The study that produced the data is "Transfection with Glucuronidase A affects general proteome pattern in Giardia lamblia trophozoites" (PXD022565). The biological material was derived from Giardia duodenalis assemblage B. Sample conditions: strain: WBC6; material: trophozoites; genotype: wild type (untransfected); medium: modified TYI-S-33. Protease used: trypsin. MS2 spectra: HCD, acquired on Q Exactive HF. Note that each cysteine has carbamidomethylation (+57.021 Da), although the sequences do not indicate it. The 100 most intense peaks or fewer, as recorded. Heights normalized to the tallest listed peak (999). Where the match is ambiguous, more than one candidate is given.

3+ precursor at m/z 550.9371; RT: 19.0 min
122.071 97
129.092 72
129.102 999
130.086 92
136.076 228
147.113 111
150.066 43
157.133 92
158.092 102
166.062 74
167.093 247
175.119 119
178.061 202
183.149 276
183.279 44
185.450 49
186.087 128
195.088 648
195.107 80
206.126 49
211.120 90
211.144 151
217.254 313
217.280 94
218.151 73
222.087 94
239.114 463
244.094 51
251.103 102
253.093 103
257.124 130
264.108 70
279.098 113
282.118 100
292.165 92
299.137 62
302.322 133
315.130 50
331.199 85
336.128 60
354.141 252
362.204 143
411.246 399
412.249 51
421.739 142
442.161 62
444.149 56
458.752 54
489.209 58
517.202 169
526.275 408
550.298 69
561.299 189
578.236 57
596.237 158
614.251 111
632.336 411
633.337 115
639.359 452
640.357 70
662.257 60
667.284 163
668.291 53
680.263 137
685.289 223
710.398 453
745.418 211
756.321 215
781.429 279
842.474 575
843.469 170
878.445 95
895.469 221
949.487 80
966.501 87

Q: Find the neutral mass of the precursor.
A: From (m/z − 1.00728) × 3 we get 1649.789 Da.

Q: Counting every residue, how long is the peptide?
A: Length: 17 residues.

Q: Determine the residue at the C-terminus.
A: Arginine (R)

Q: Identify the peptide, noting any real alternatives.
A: GHSSSASAANAAIDHVR
How sure: 0.99
Other possibilities: none found

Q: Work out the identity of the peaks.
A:
ion	m/z
y1+	175.119
y3+	411.246
y3++	206.126
y4+	526.275
y5+	639.359
y6+	710.398
y7+	781.429
y8+	895.469
y9+	966.501
b2+	195.088
b3+	282.118
b7+	614.251
b8+	685.289
b9+	756.321
y1-NH3+	158.092
y8-NH3+	878.445
y9-NH3+	949.487
b3-H2O+	264.108
b7-H2O+	596.237
b8-H2O+	667.284
a2+	167.093
int. AAN	257.124
y3+ isotope	412.249
y5+ isotope	640.357
b8-H2O+ isotope	668.291
Likely also present: THDYYKPLAAQSGAK, charge 3, m/z 550.61; its peaks: y1+ 147.113, y2+ 218.151, b2+ 239.114, b3+ 354.141, y4+ 362.204, b4+ 517.202, y6+ 561.299, y7+ 632.336, b5+ 680.263, y8+ 745.418, y9+ 842.474